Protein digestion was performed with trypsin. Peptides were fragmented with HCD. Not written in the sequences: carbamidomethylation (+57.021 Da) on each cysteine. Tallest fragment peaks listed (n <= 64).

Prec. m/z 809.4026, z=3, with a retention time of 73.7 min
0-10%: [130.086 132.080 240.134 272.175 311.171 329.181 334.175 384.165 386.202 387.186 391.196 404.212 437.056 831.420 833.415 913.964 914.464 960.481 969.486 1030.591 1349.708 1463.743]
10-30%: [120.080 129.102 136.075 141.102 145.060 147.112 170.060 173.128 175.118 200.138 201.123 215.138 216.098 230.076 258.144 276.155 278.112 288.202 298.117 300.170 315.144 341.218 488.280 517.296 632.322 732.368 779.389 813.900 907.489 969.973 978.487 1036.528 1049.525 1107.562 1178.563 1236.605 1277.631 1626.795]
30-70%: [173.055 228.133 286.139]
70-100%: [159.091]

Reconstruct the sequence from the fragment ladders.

For precursor m/z 809.4026 and charge 3+: neutral mass 2425.186 Da.

The y-ion series, read from the C-terminus, with a start of 19.018 (water plus a proton):
y1 147.112: +128.094 = K
y2 276.155: +129.043 = E
y3 404.212: +128.057 = Q
y4 517.296: +113.084 = L/I
y5 632.322: +115.026 = D
y6 779.389: +147.067 = F
y7 907.489: +128.100 = K
y8 1036.528: +129.039 = E
y9 1107.562: +71.034 = A
y10 1236.605: +129.043 = E
y12 1463.743: +227.138 = possibly A + R, or L/I + N, or Q + V
y13 1626.795: +163.052 = Y
Last y -> MH+ (whole peptide): 799.40 = a stretch of undetermined residues

The b series is read from the N-terminus and starts from a proton (1.007):
b? 173.055: +172.048 = possibly D + G
b? 286.139: +113.084 = L/I

The complement of y 1626.795 lies 514.27 from b 286.139: a stretch of undetermined residues

Result: [172.048 Da]L[514.27 Da]Y[227.138 Da]EAEKFDLQEK, incomplete where a mass is shown. Any L could be I.

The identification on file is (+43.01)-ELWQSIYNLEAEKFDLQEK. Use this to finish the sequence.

172.048 Da is (+43.01)-E, whose residues add up to 172.048.
514.27 Da is WQSI, whose residues add up to 514.254.
227.138 Da is NL, whose residues add up to 227.127.
Total: 2425.180 Da calculated, 2425.186 Da from the precursor.

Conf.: almost certain
What each peak is: 120.08 is Imm-F, 129.10 is y1-H2O, 130.09 is y1-NH3, 136.08 is Imm-Y, 145.06 is a1, 147.11 is y1, 159.09 is Imm-W, 173.06 is b1, 173.13 is internal SI-CO, 200.14 is internal NL-CO, 201.12 is internal SI, 216.10 is internal QS, 228.13 is internal NL, 258.14 is a2, 272.18 is internal LW-CO, 276.16 is y2, 278.11 is internal YN, 286.14 is b2, 300.17 is internal LW, 311.17 is internal QSI-H2O, 315.14 is internal WQ, 329.18 is internal QSI, 386.20 is y3-H2O, 387.19 is y3-NH3, 391.20 is internal IYN, 404.21 is y3, 517.30 is y4, 632.32 is y5, 732.37 is y12^2, 779.39 is y6, 813.90 is y13^2, 907.49 is y7, 913.96 is y15^2, 914.46 is y15^2 13C, 1036.53 is y8, 1107.56 is y9, 1236.61 is y10, 1463.74 is y12, 1626.80 is y13